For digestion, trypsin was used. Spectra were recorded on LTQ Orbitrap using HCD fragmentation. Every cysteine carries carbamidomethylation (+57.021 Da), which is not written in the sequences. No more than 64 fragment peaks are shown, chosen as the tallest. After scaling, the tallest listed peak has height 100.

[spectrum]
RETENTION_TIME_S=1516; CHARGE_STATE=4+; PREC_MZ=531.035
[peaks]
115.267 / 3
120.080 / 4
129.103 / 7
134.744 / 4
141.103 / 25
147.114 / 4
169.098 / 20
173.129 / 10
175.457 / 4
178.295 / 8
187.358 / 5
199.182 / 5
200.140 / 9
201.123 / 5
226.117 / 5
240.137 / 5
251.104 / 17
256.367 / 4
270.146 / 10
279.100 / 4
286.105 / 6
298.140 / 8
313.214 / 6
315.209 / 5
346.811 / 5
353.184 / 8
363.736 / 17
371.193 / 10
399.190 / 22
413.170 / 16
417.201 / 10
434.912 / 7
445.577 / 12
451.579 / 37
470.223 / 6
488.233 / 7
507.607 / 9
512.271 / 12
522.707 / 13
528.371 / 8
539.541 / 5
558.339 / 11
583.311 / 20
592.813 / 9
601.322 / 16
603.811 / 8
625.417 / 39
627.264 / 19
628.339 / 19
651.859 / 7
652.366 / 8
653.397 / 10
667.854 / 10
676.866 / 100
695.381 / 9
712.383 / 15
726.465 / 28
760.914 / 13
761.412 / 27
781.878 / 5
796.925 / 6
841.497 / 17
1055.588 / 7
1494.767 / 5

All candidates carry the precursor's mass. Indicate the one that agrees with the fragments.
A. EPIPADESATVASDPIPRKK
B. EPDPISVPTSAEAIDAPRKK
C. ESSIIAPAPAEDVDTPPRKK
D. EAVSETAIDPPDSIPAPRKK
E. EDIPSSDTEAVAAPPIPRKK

Final answer: C, ESSIIAPAPAEDVDTPPRKK. How many b and y ions does each candidate match? 2 for A, 2 for B, 17 for C, 2 for D and 2 for E.

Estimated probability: 0.99
Labelled peaks: y_1 at 147.114, y_4 at 528.371, y_5 at 625.417, y_5++ at 313.214, y_6 at 726.465, y_6++ at 363.736, y_7 at 841.497, y_9 at 1055.588, y_10++ at 592.813, y_11++ at 628.339, y_12++ at 676.866, y_12+++ at 451.579, y_13++ at 712.383, y_14++ at 760.914, y_14+++ at 507.607, b_4 at 417.201, b_6 at 601.322, y_1-H2O at 129.103, y_12-H2O++ at 667.854, b_3-H2O at 286.105, b_4-H2O at 399.190, b_5-H2O at 512.271, b_6-H2O at 583.311, int AP-CO at 141.103, int AP at 169.098, int SI-CO at 173.129, int SI at 201.123, int APA at 240.137, int PAE at 298.140, int PAED at 413.170, int PAEDVD at 627.264